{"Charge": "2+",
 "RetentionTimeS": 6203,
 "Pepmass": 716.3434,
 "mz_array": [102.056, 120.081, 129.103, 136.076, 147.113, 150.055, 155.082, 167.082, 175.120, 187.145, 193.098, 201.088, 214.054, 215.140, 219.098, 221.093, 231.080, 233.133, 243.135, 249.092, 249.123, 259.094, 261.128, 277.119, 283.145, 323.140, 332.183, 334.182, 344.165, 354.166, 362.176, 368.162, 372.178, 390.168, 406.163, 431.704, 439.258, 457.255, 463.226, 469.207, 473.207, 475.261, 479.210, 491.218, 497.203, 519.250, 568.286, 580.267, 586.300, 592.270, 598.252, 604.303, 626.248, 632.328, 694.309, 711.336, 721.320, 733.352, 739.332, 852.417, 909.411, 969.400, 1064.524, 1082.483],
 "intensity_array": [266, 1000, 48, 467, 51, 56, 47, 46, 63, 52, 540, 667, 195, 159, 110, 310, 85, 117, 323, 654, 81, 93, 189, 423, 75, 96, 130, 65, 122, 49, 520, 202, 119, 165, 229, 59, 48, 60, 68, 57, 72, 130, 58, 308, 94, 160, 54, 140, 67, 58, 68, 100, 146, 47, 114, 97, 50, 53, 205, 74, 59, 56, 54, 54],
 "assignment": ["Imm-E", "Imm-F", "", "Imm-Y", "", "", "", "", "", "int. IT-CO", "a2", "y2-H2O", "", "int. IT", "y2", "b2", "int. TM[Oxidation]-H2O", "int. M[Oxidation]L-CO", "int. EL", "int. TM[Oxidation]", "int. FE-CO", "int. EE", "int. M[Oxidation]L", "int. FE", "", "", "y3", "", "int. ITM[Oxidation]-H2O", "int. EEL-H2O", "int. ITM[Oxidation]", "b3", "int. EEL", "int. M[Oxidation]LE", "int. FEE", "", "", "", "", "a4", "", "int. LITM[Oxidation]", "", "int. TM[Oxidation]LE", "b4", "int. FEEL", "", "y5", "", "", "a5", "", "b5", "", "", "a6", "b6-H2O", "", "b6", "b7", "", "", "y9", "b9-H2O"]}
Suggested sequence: GYFEELITM[Oxidation]LEA
Estimated confidence: confident, 99%
Modified residues: oxidation on M9; Chemical formula: C65H98N12O22S; Calculated mass: 1430.6639 Da; Mass error: +5.8 ppm; Intensity explained: 84%; Protein: Clathrin heavy chain 1 (CLTC, Q00610); Residues: 1294-1305; Peptide ends: one end was not made by the enzyme

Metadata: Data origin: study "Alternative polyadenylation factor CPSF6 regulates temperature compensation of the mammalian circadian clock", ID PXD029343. In terms of species, the sample is from Homo sapiens. The study asks how knockdown of the polyadenylation factor CPSF6 alters temperature compensation of the circadian clock in human U-2 OS cells. Control (non-silencing shRNA) and CPSF6 knockdown cells were grown at 32, 37 and 39 °C in four replicates each. Proteomes were compared alongside 3′-end RNA-seq. The sample: strain: U-2 OS; material: cells. The protease here was trypsin. Instrument: Q Exactive HF, HCD.